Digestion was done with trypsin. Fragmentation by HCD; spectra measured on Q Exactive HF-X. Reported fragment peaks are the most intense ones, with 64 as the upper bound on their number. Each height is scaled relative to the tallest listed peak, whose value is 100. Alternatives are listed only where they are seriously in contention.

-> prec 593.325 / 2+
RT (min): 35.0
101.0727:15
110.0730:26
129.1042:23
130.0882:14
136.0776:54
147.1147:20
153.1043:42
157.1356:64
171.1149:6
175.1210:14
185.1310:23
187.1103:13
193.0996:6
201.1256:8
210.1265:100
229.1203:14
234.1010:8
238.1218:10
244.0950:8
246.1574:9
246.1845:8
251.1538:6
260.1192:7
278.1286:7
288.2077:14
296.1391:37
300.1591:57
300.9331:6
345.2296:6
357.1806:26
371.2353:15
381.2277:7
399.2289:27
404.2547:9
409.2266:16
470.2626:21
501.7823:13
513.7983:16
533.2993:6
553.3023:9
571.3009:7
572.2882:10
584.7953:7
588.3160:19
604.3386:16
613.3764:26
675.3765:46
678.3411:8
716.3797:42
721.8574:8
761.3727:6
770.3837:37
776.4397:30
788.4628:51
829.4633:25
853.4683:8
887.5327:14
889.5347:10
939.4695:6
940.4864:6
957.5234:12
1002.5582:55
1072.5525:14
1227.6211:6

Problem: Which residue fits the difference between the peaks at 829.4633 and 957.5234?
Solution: The spacing comes out at 128.0601. That corresponds to glutamine (Q), residue mass 128.0586.

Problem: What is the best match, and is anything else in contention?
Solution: IDQLQNEVAR
Certainty: near certain

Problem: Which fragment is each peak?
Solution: 716.3797 (y6+); 357.1806 (b3+); 829.4633 (y7+); 470.2626 (b4+); 588.3160 (y5+); 101.0727 (immonium Q); 229.1203 (b2+); 1072.5525 (y9+); 175.1210 (y1+); 957.5234 (y8+); 246.1574 (y2+); 201.1256 (a2+); 345.2296 (y3+); 940.4864 (b8+)
Further peaks fit a co-eluting peptide: GTHIYPGVNVK/2 at m/z 592.83, with 147.1147 (y1+); 246.1845 (y2+); 296.1391 (b3+); 409.2266 (b4+); 572.2882 (b5+); 613.3764 (y6+); 776.4397 (y7+)